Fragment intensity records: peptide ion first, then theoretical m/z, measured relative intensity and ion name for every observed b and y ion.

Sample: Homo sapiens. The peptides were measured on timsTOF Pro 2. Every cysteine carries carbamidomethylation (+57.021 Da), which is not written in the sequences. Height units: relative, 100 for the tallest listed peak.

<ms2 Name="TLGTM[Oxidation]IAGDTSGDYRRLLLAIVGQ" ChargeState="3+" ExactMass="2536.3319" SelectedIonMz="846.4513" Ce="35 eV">
<m_z>704.3647 831.4703 876.4131 917.4945 1009.5551 1064.4928 1083.0728 1162.1074 1167.6279 1236.5413</m_z>
<intensity>55.9 81.6 47.4 36.2 100.0 59.2 75.0 59.9 45.4 32.9</intensity>
<ann>"b(7)+" "y(15)++" "b(9)+" "y(17)++" "y(19)++" "b(11)+" "y(20)++" "y(22)++" "b(22)++" "b(13)+"</ann>
</ms2>

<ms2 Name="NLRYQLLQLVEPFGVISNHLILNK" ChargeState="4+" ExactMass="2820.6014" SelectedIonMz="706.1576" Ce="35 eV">
<m_z>228.1343 261.1557 338.1823 374.2398 384.2354 394.7243 426.2585 451.2664 469.7745 487.3239 515.2957 526.3166 547.2987 571.8376 575.8508 600.4079 604.3615 621.3719 675.3573 677.8957 685.8932 726.4221 737.4669 788.4413 790.9434 840.4776 851.5098 897.0197 901.5254 938.5418 942.5407 961.0489 1017.5909 1029.5840 1051.6259 1074.1329 1142.6681 1150.6942 1207.7157 1224.6918 1241.7365 1354.7842 1370.7791 1451.8369 1580.8795</m_z>
<intensity>13.8 16.3 20.9 15.6 12.5 12.3 8.8 34.4 20.2 17.0 100.0 19.0 9.5 36.6 8.5 11.0 11.0 9.6 68.3 21.5 6.2 84.3 17.9 94.1 37.7 32.5 11.0 25.5 78.2 31.5 6.2 19.7 6.3 60.9 31.5 8.0 5.7 6.9 19.5 4.0 5.0 7.7 5.2 7.0 5.4</intensity>
<ann>"b(2)+" "y(2)+" "b(5)++" "y(3)+" "b(3)+" "b(6)++" "y(7)++" "b(7)++" "y(8)++" "y(4)+" "b(8)++" "y(9)++" "b(4)+" "b(9)++" "y(10)++" "y(5)+" "y(11)++" "b(10)++" "b(5)+" "y(12)++" "b(11)++" "y(13)++" "y(6)+" "b(6)+" "y(14)++" "y(15)++" "y(7)+" "y(16)++" "b(7)+" "y(8)+" "b(16)++" "y(17)++" "y(18)++" "b(8)+" "y(9)+" "y(19)++" "b(9)+" "y(10)+" "y(11)+" "b(21)++" "b(10)+" "y(12)+" "b(11)+" "y(13)+" "y(14)+"</ann>
</ms2>

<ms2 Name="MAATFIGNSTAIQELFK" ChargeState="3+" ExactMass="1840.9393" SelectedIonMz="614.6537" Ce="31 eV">
<m_z>294.1812 522.2381 536.3079 635.3221 664.3665 692.3436 777.4505 806.3865 848.4876 893.4186 949.5353 994.4662 1036.5674 1065.5034 1150.6102 1207.6317</m_z>
<intensity>97.8 73.1 66.4 58.2 79.1 75.4 71.6 63.4 100.0 26.9 70.9 66.4 50.7 65.7 67.9 47.8</intensity>
<ann>"y(2)+" "b(5)+" "y(4)+" "b(6)+" "y(5)+" "b(7)+" "y(6)+" "b(8)+" "y(7)+" "b(9)+" "y(8)+" "b(10)+" "y(9)+" "b(11)+" "y(10)+" "y(11)+"</ann>
</ms2>

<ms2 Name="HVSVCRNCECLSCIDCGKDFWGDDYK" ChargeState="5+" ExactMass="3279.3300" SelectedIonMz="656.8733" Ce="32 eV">
<m_z>425.2031 507.2238 571.7451 597.2515 651.7604 695.7903 708.3025 751.8185 753.3037 783.3308 809.8458 831.8338 889.8611 933.3771 1045.4261 1390.5732</m_z>
<intensity>57.8 42.7 26.2 100.0 90.8 79.6 88.8 34.0 72.8 21.9 64.1 35.4 66.5 38.8 24.3 36.9</intensity>
<ann>"y(3)+" "b(8)++" "b(9)++" "y(5)+" "b(10)++" "y(11)++" "b(11)++" "b(12)++" "y(12)++" "y(6)+" "y(13)++" "b(13)++" "y(14)++" "y(15)++" "y(8)+" "y(11)+"</ann>
</ms2>

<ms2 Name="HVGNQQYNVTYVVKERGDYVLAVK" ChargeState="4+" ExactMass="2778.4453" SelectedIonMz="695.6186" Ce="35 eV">
<m_z>237.1346 268.6324 294.1561 317.2183 332.6617 408.1990 414.1934 430.3024 471.2148 520.7490 529.3708 536.2576 571.2729 575.3168 639.3643 664.3162 688.8984 692.4341 702.3387 738.4327 807.4611 815.9205 819.9643 827.3795 864.4825 870.4882 920.0224 941.4224 958.4923 977.0438 1020.5837 1040.4908 1058.5754 1122.6047 1141.5385 1175.5824 1186.6340 1277.7212 1304.6018</m_z>
<intensity>56.4 54.4 28.6 35.0 58.8 42.8 28.9 30.3 37.7 50.7 29.6 34.7 31.6 68.7 21.8 64.0 56.8 20.1 27.9 47.9 26.2 32.3 42.5 24.8 18.7 100.0 48.3 52.1 17.0 36.1 27.5 23.5 30.6 3.7 24.8 31.3 21.8 3.1 3.7</intensity>
<ann>"b(2)+" "b(5)++" "b(3)+" "y(3)+" "b(6)++" "b(4)+" "b(7)++" "y(4)+" "b(8)++" "b(9)++" "y(5)+" "b(5)+" "b(10)++" "y(10)++" "y(11)++" "b(6)+" "y(12)++" "y(6)+" "b(12)++" "y(13)++" "y(7)+" "b(14)++" "y(14)++" "b(7)+" "y(8)+" "y(15)++" "y(16)++" "b(8)+" "b(16)++" "y(17)++" "y(9)+" "b(9)+" "y(18)++" "y(19)++" "b(10)+" "b(20)++" "y(20)++" "y(11)+" "b(11)+"</ann>
</ms2>

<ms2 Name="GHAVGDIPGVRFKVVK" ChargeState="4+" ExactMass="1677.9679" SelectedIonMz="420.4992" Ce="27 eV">
<m_z>266.1248 345.2496 365.1932 422.2146 466.8056 473.3446 515.3320 537.2416 650.3256 932.6040</m_z>
<intensity>51.9 39.5 100.0 23.8 69.7 48.1 64.8 74.1 64.8 22.7</intensity>
<ann>"b(3)+" "y(3)+" "b(4)+" "b(5)+" "y(8)++" "y(4)+" "y(9)++" "b(6)+" "b(7)+" "y(8)+"</ann>
</ms2>

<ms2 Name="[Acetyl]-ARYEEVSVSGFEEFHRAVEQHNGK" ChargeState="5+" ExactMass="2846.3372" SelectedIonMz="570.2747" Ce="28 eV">
<m_z>318.1772 433.2194 439.2061 455.2361 519.7756 532.2563 562.2620 583.2947 588.3051 661.8392 691.3046 712.3373 726.3605 790.3730 790.8818 811.4057 864.4161 877.4050 882.4428 892.9268 936.4428 976.4734 985.9770 1063.5055</m_z>
<intensity>28.7 23.2 16.5 11.2 22.7 17.2 22.7 12.1 16.4 14.9 100.0 11.7 18.4 44.3 23.0 6.9 11.0 33.1 3.2 17.4 23.5 5.1 10.1 10.9</intensity>
<ann>"y(3)+" "b(3)+" "b(7)++" "y(4)+" "y(9)++" "b(9)++" "b(4)+" "y(5)+" "y(10)++" "y(11)++" "b(5)+" "y(6)+" "y(12)++" "b(6)+" "y(13)++" "y(7)+" "y(14)++" "b(7)+" "y(8)+" "y(15)++" "y(16)++" "b(8)+" "y(17)++" "b(9)+"</ann>
</ms2>

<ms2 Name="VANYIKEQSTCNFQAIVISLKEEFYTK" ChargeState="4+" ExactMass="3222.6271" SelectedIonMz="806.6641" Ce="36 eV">
<m_z>411.2238 687.3348 735.4161 770.9347 816.3774 818.4407 834.9640 842.3934 908.4982 946.4993 965.5197 1045.5350 1057.5564 1144.5885 1257.6725 1333.6783 1356.7410</m_z>
<intensity>62.9 79.5 62.1 67.4 72.0 19.7 78.0 68.9 54.5 30.3 64.4 100.0 7.6 68.2 64.4 66.7 34.1</intensity>
<ann>"y(3)+" "y(5)+" "y(12)++" "y(13)++" "y(6)+" "b(7)+" "y(14)++" "b(14)++" "y(15)++" "b(8)+" "y(16)++" "y(17)++" "y(8)+" "y(9)+" "y(10)+" "b(23)++" "y(11)+"</ann>
</ms2>

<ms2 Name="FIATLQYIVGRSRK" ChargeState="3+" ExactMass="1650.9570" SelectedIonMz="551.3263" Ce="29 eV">
<m_z>261.1598 489.7958 546.3470 553.8251 603.3685 610.3671 660.8910 696.4095 752.9515 815.5210 1106.6429</m_z>
<intensity>9.7 14.1 6.4 11.6 7.8 28.6 26.0 100.0 12.2 7.1 7.9</intensity>
<ann>"b(2)+" "y(8)++" "y(4)+" "y(9)++" "y(5)+" "y(10)++" "y(11)++" "y(12)++" "y(13)++" "y(7)+" "y(9)+"</ann>
</ms2>

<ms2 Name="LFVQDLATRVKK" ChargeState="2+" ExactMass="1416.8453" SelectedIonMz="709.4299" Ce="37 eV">
<m_z>261.1598 360.2282 374.2762 488.2867 530.3773 603.3137 631.4250 702.4621 787.4349 815.5461 888.4825 930.5731 1044.5836 1058.6317 1143.6521 1157.7001 1271.7471</m_z>
<intensity>42.3 54.4 38.5 12.6 37.9 62.1 54.9 100.0 41.7 60.4 28.0 61.0 50.0 33.5 5.5 53.9 9.9</intensity>
<ann>"b(2)+" "b(3)+" "y(3)+" "b(4)+" "y(4)+" "b(5)+" "y(5)+" "y(6)+" "b(7)+" "y(7)+" "b(8)+" "y(8)+" "b(9)+" "y(9)+" "b(10)+" "y(10)+" "b(11)+"</ann>
</ms2>

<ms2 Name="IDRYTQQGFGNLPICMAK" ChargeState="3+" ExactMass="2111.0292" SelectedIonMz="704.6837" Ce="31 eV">
<m_z>349.1904 360.1826 481.7382 502.2568 509.2210 548.2827 575.7910 583.7831 622.3051 640.8046 649.3304 668.3311 697.3466 719.3579 777.3890 832.4420 882.4303 905.4476 946.4849 947.9506 962.4690 1003.5063 1109.5375 1150.5747 1166.5590 1280.6018 1335.6548 1393.6859</m_z>
<intensity>50.2 69.5 63.5 64.6 40.4 15.3 50.2 40.4 54.2 59.1 39.9 9.9 86.2 100.0 21.7 29.6 57.6 32.0 55.2 44.3 40.9 55.2 21.7 24.6 63.0 28.6 23.6 37.4</intensity>
<ann>"y(3)+" "y(6)++" "b(8)++" "y(9)++" "y(4)+" "b(4)+" "y(10)++" "b(10)++" "y(5)+" "b(11)++" "b(5)+" "y(12)++" "b(12)++" "y(6)+" "b(6)+" "y(7)+" "b(15)++" "b(7)+" "y(8)+" "b(16)++" "b(8)+" "y(9)+" "b(9)+" "y(10)+" "b(10)+" "b(11)+" "y(12)+" "b(12)+"</ann>
</ms2>

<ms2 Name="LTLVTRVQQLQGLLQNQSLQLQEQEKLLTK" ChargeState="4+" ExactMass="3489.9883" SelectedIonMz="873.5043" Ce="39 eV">
<m_z>215.1390 328.2231 361.2445 427.2915 456.2873 520.3166 576.8586 640.8879 669.3986 679.3879 684.4403 725.9407 731.4662 779.4460 783.5087 843.4753 846.5120 900.4967 911.5673 964.5260 988.5673 1021.0681 1039.6259 1067.6207 1077.6101 1106.1208 1116.6260 1152.7100 1170.1501 1226.6921 1229.7100 1280.7686 1337.7899 1357.7686 1450.8740 1509.3407 1563.9581</m_z>
<intensity>66.9 41.4 56.7 47.1 66.9 70.7 91.1 67.5 57.3 5.7 40.1 56.7 48.4 31.2 31.8 88.5 32.5 73.2 29.3 89.8 73.2 63.7 41.4 14.0 77.1 82.2 22.9 29.9 100.0 63.0 51.0 42.0 77.1 14.0 8.3 54.2 15.3</intensity>
<ann>"b(2)+" "b(3)+" "y(3)+" "b(4)+" "b(8)++" "b(9)++" "b(10)++" "b(11)++" "b(12)++" "y(11)++" "b(6)+" "b(13)++" "y(6)+" "y(13)++" "b(7)+" "y(14)++" "b(15)++" "y(15)++" "b(8)+" "y(16)++" "y(8)+" "y(17)++" "b(9)+" "b(19)++" "y(18)++" "y(19)++" "y(9)+" "b(10)+" "y(20)++" "y(21)++" "y(10)+" "b(11)+" "b(12)+" "y(11)+" "b(13)+" "b(26)++" "b(14)+"</ann>
</ms2>

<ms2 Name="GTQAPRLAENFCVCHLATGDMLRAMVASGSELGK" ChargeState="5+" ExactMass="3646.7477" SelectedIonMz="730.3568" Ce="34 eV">
<m_z>317.2183 358.1721 398.2272 489.7499 525.2684 590.3144 593.3042 677.3464 724.4100 725.3812 748.3835 847.4520 897.4479 963.4591 1022.5193 1038.5327 1102.5347 1185.6011 1232.0842 1345.6317 1462.6797</m_z>
<intensity>60.3 100.0 81.9 62.0 51.5 49.1 62.0 50.9 15.8 59.7 63.1 17.0 71.3 34.5 53.2 46.2 57.9 22.8 52.1 50.9 62.5</intensity>
<ann>"y(3)+" "b(4)+" "b(8)++" "y(10)++" "y(11)++" "y(6)+" "b(11)++" "y(7)+" "b(7)+" "y(14)++" "y(8)+" "y(9)+" "y(18)++" "b(17)++" "y(20)++" "b(10)+" "y(21)++" "b(11)+" "y(23)++" "b(12)+" "y(27)++"</ann>
</ms2>

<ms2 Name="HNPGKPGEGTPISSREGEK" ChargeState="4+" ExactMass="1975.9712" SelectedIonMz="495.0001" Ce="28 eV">
<m_z>488.2358 501.7644 673.8309 722.3574 792.3846 1002.5214 1103.5691</m_z>
<intensity>24.9 46.9 71.2 100.0 29.9 15.8 56.5</intensity>
<ann>"b(10)++" "y(9)++" "y(13)++" "y(14)++" "y(7)+" "y(9)+" "y(10)+"</ann>
</ms2>